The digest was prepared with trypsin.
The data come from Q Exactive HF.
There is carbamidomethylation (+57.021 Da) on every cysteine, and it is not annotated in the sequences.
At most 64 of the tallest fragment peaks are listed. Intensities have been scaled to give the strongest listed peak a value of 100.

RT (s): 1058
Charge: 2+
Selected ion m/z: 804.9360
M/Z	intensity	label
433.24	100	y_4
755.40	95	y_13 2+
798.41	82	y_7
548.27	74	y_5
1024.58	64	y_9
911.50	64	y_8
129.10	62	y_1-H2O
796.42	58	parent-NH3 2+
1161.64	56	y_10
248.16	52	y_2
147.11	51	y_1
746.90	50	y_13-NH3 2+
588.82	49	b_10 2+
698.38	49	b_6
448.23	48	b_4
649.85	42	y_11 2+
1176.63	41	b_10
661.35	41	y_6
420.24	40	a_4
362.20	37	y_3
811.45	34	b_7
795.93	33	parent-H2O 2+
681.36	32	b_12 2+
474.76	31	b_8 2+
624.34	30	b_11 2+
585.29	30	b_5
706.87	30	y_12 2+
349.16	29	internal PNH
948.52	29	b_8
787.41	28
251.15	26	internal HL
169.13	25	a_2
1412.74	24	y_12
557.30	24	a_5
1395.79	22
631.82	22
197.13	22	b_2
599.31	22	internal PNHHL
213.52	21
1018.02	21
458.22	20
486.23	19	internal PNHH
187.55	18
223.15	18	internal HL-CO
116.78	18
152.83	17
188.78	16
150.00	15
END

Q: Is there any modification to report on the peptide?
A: No, none to report.

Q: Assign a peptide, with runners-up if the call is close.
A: VPNHHLLHIDANTK - 0.99

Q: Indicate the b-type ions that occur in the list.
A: b2, b4, b5, b6, b7, b8, b10, b11 and b12.